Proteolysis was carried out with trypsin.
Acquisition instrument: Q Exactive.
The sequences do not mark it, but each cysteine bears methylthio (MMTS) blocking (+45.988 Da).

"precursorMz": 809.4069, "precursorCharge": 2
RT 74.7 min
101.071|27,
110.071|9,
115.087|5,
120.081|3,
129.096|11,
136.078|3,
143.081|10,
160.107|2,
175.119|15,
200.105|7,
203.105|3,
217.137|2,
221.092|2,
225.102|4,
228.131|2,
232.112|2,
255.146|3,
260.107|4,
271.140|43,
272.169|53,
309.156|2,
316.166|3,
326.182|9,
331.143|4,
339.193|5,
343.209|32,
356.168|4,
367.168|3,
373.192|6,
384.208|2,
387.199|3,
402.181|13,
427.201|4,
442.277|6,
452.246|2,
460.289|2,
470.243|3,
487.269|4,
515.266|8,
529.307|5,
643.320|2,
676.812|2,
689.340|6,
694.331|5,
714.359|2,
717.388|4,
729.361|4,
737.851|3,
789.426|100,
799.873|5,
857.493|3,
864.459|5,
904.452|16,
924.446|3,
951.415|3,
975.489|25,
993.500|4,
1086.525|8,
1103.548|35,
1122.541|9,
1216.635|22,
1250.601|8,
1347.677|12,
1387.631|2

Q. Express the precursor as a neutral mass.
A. By the relation M = (m/z − 1.00728) × 2, M is 1616.799 Da.

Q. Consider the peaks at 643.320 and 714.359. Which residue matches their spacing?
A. The distance between the peaks is 71.039, which fits the residue mass of alanine (A), 71.037.

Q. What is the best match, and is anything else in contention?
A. AAQMLQADPYSVPAR [almost certain, 98%]

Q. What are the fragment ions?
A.
mz,ion
101.071,Imm-Q
115.087,a2
136.078,Imm-Y
143.081,b2
175.119,y1
200.105,AQ internal
232.112,QM-CO internal
260.107,QM internal
271.140,b3
326.182,y3-NH3
331.143,AQM internal
343.209,y3
373.192,QML internal
402.181,b4
442.277,y4
487.269,a5
515.266,b5
529.307,y5
643.320,b6
714.359,b7
729.361,y13-H2O++
789.426,y7
904.452,y8
975.489,y9
1086.525,y10-NH3
1103.548,y10
1216.635,y11
1347.677,y12